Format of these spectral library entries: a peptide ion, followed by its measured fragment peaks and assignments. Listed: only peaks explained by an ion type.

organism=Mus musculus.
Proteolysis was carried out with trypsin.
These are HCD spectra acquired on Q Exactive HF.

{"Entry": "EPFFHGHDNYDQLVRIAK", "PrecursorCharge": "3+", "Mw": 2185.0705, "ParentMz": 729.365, "MZ": [110.072,120.081,129.102,130.086,136.076,147.113,227.103,475.197,487.336,532.222,586.402,640.293,671.267,699.488,723.360,735.296,764.899,827.545,833.429,906.967,942.571,980.498], "relInt": [510,999,515,398,602,754,370,336,359,793,542,271,615,485,967,285,441,669,567,220,577,240], "ion": ["H immonium","F immonium","y1-18","y1-17","Y immonium","y1","b2","b8-18^2","y4","b9-18^2","y5","b5-18","b11-18^2","y6","prec-18^3","b12-18^2","y13^2","y7","y14^2","y15^2","y8","y16^2"]}
Assignment confidence: almost certain, 99%

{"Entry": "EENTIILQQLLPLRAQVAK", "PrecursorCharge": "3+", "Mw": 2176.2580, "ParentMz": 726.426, "MZ": [101.072,102.055,129.102,147.113,218.150,231.097,241.082,456.171,682.923,739.463,796.002,882.549,995.647,1108.721], "relInt": [175,203,130,194,137,235,163,314,179,369,999,662,190,130], "ion": ["Q immonium","a1","y1-18","y1","y2","a2","b2-18","b4-18","y12^2","y13^2","y14^2","y8","y9","y10"]}
Assignment confidence: almost certain, 99%

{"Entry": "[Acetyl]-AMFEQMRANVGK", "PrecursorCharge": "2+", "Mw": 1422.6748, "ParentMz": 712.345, "MZ": [104.053,120.081,129.102,130.086,147.113,186.124,204.134,245.095,277.118,303.204,364.165,392.164,408.158,590.301,644.386,655.821,703.338,775.428,886.452,903.485,1015.503,1032.524,1121.487,1179.596,1192.563,1220.557], "relInt": [999,882,545,300,452,187,823,704,165,160,123,263,137,414,171,253,122,305,150,410,154,687,447,406,411,243], "ion": ["M immonium","F immonium","y1-18","y1-17","y1","y2-18","y2","b2","FE internal","y3","a3","b3","MFE internal","y10^2","y6","y11^2","prec-18^2","y7","y8-17","y8","y9-17","y9","b9","y10","a10","b10"]}
Assignment confidence: almost certain, 99%

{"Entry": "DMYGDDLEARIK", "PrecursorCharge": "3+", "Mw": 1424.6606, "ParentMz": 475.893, "MZ": [104.053,129.102,130.086,136.076,147.113,193.097,219.080,221.092,247.075,288.083,422.748,451.148,487.334,508.773,590.304,599.355,616.376,729.463,844.485,959.517,1016.543], "relInt": [61,237,111,999,221,54,408,55,75,73,54,55,129,204,199,62,199,96,76,56,123], "ion": ["M immonium","y1-18","y1-17","Y immonium","y1","YG-28 internal","a2","YG internal","b2","GDD internal","y7^2","YGDD internal","y4","y9^2","y10^2","y5-17","y5","y6","y7","y8","y9"]}
Assignment confidence: almost certain, 99%